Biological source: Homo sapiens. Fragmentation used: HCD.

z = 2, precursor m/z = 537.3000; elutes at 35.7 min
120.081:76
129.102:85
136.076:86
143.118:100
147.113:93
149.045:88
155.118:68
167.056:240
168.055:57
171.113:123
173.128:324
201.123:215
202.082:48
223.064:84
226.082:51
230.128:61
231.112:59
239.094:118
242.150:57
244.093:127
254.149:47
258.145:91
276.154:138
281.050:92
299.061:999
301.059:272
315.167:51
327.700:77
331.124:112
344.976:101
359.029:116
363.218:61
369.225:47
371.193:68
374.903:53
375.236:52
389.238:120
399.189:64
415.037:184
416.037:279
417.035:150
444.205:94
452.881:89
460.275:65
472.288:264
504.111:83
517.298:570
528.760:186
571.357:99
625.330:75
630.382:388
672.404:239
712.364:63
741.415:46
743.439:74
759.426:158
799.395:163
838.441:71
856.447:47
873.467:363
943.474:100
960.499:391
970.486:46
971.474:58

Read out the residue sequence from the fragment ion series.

Taking the precursor at m/z 537.3000 with its charge of 2+, we get a neutral mass of 1072.585 Da.

We read the y series from the C-terminus, starting from water plus a proton (19.018):
y1 147.113: +128.095 = K
y2 276.154: +129.041 = E
y3 389.238: +113.084 = L/I
y4 460.275: +71.037 = A
y5 517.298: +57.023 = G
y6 630.382: +113.084 = L/I
y7 759.426: +129.044 = E
y8 873.467: +114.041 = N
y9 960.499: +87.032 = S
Delta mass, final y ion to intact peptide (MH+): 113.09 = L/I

The b ions, taken from the N-terminus, build up from a proton (1.007):
b2 201.123: +200.116 = maybe L/I + S, or T + V; order not shown
b3 315.167: +114.044 = N
b4 444.205: +129.038 = E

The peptide matched here is LSNEIGAIEK; its mass is calculated as 1072.576 Da. The mass differences alone cannot distinguish L from I.

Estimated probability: 90%
Peak assignments: 129.102 [y1-H2O] | 147.113 [y1] | 173.128 [a2] | 201.123 [b2] | 242.150 [int(IGA)] | 258.145 [y2-H2O] | 276.154 [y2] | 315.167 [b3] | 331.124 [int(SNE)] | 371.193 [int(EIGA)] | 389.238 [y3] | 444.205 [b4] | 460.275 [y4] | 517.298 [y5] | 630.382 [y6] | 741.415 [y7-H2O] | 759.426 [y7] | 856.447 [y8-NH3] | 873.467 [y8] | 943.474 [y9-NH3] | 960.499 [y9]